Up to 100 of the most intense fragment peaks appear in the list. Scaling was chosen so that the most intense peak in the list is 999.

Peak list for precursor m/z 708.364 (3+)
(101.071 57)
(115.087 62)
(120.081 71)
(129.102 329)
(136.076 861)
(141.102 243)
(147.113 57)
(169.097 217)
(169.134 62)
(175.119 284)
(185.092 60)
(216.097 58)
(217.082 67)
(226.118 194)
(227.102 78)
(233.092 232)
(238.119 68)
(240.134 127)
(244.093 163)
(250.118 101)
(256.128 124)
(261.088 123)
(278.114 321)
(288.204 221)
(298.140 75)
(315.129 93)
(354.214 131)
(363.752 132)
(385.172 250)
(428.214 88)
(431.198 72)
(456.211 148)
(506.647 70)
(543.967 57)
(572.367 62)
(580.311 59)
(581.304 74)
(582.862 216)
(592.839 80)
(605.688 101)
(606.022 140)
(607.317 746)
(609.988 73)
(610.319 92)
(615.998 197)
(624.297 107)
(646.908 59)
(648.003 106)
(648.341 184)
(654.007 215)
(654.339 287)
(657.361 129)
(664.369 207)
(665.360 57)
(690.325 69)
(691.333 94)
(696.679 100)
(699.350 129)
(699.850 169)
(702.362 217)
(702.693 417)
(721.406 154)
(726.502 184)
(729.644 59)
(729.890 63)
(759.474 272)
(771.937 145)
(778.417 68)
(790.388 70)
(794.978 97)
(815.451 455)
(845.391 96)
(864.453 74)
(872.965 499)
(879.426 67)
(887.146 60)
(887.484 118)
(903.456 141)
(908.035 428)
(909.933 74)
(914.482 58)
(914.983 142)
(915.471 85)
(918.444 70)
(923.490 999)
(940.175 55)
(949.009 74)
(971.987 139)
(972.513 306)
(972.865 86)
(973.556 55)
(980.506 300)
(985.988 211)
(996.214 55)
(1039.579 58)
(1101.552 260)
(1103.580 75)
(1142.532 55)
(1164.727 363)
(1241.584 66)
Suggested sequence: YNTDSTKEILRQEQEIR
ID confidence: confident, 99%
Mods: none
Calculated monoisotopic mass: 2122.0655 Da
Cleavages seen: 10 of 16
Protein match: DNA topoisomerase (ATP-hydrolyzing) (Amuc_0128, B2ULS8)
Location: 312-328
Organism: Akkermansia muciniphila
Peak assignments: immonium Q = 101.071, immonium Y = 136.076, y(1) = 175.119, a(2) = 250.118, b(2)-NH3 = 261.088, b(2) = 278.114, y(2) = 288.204, y(9)²⁺ = 592.839, y(15)³⁺ = 615.998, y(16)³⁺ = 654.007, y(16)³⁺ 13C = 654.339, y(10)²⁺ = 657.361, parent-H2O³⁺ = 702.362, parent-NH3³⁺ = 702.693, y(11)²⁺ = 721.406, y(12)²⁺ = 771.937, y(13)²⁺ = 815.451, y(14)-NH3²⁺ = 864.453, y(14)²⁺ = 872.965, b(15)-NH3²⁺ = 909.933, y(15)-H2O²⁺ = 914.482, y(15)-NH3²⁺ = 914.983, b(15)²⁺ = 918.444, y(15)²⁺ = 923.490, y(16)-NH3²⁺ = 971.987, y(16)²⁺ = 980.506

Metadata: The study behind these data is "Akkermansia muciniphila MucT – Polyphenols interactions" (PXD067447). Origin (species): Akkermansia muciniphila ATCC BAA-835. Recorded for this sample: strain: MucT (ATCC BAA-835); material: cells; medium: basal medium; treatment: vehicle control; time: 12 h. The digestion used trypsin. Instrument: Orbitrap Exploris 480; fragmentation: HCD.